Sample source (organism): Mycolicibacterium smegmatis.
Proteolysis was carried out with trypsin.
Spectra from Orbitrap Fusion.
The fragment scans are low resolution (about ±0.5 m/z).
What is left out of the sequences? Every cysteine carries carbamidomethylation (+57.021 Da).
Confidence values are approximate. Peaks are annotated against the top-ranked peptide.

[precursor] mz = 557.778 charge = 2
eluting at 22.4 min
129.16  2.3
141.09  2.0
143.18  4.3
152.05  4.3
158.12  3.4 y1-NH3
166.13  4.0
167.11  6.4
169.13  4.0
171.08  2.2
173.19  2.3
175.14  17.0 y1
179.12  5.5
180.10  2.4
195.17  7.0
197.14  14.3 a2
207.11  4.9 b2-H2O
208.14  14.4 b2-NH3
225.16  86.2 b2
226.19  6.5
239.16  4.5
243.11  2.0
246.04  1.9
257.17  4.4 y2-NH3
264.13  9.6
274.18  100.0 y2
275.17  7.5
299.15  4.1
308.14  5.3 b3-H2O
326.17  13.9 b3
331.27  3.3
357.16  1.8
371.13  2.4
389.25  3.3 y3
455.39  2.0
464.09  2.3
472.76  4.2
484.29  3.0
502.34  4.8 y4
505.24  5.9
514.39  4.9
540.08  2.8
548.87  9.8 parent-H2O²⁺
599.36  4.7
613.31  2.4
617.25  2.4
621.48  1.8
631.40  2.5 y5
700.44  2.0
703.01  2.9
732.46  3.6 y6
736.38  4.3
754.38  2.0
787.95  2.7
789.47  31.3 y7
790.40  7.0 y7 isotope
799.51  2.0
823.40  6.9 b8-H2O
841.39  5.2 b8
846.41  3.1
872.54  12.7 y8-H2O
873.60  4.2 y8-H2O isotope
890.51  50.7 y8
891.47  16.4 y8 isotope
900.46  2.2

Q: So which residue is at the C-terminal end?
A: R, arginine.

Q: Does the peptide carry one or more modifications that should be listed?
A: No, there is none to report.

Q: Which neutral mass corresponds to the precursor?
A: The neutral mass is 1113.541 Da, from (m/z − 1.00728) × 2.

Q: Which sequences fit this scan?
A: SHTGTELDVR [firm]